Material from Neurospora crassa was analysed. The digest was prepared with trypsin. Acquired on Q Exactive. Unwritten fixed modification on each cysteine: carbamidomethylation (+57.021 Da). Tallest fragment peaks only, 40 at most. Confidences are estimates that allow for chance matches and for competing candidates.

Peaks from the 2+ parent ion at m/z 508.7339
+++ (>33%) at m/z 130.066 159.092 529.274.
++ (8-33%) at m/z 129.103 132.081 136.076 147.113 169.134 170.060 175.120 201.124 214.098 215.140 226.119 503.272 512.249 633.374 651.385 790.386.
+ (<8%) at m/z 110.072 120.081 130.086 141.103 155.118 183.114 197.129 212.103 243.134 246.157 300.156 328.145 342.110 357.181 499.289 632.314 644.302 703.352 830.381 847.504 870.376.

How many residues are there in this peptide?
Its length is 7 residues.

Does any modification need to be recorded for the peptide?
No, none.

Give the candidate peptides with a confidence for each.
{"WWDPQER": "confident"}

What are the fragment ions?
159.092: immonium W, 175.120: y1, 512.249: y4-NH3, 529.274: y4, 644.302: y5, 830.381: y6

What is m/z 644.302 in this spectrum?
The annotation at m/z 644.302 is y5, which stands for the last 5 residues (DPQER), charge 1+.